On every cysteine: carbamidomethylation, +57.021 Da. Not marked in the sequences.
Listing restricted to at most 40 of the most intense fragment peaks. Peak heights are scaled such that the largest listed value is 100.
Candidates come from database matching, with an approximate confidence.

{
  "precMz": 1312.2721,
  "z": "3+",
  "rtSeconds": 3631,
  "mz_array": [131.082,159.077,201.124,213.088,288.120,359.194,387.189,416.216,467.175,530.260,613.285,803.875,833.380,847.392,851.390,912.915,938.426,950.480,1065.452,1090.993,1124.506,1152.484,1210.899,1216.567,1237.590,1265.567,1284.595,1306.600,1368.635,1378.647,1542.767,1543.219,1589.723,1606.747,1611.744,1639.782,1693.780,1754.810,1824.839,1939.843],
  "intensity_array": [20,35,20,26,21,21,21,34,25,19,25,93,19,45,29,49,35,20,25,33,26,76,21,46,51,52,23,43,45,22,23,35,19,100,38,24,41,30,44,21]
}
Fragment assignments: 1065.452 -> y_9 | 1152.484 -> y_10 +S | 1265.567 -> y_11 +L | 1378.647 -> y_12 +L | 1606.747 -> y_14 +PM | 803.875 -> y_14(2+) | 1693.780 -> y_15 +S | 847.392 -> y_15(2+) | 1824.839 -> y_16 +M | 912.915 -> y_16(2+) | 1939.843 -> y_17 +D | 1090.993 -> y_19(2+) +LQ | 1216.567 -> y_32(3+) | 159.077 -> b_2 +SA | 288.120 -> b_3 +E | 613.285 -> b_6 +PDL | 851.390 -> b_8 +TH | 938.426 -> b_9 +S | 1124.506 -> b_10 +W | 1237.590 -> b_11 +L | 1368.635 -> b_12 +M | 1639.782 -> b_15 +SLA | 1754.810 -> b_16 +D | 387.189 -> y_7-H2O(2+) | 1589.723 -> y_14-NH3 | 833.380 -> b_8-H2O | 131.082 -> a_2 | 1306.600 -> p-NH3(3+) | 201.124 -> int SL | 213.088 -> int PD
Ranking: {"SAEPDLTHSWLMSLADLQDMSPMLLSCNGPDKLFD": "good"}
Mods: only the fixed ones; Molecular formula: C170H264N42O57S4; Monoisotopic mass: 3933.7933 Da; Precursor mass error: +0.3 ppm; Bonds covered: 18 of 34; From protein: Protein-arginine deiminase type-1 (PADI1, Q9ULC6); Protein positions: 161-195; Taxon: Homo sapiens; Precursor neutral mass: 3933.794 Da; Residues the ladder does not order: S1-A2, P4-L6, T7-H8, S13-A15, L17-Q18, P22-M23, C27-D35

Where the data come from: Biological source: Homo sapiens. Fragmentation: HCD.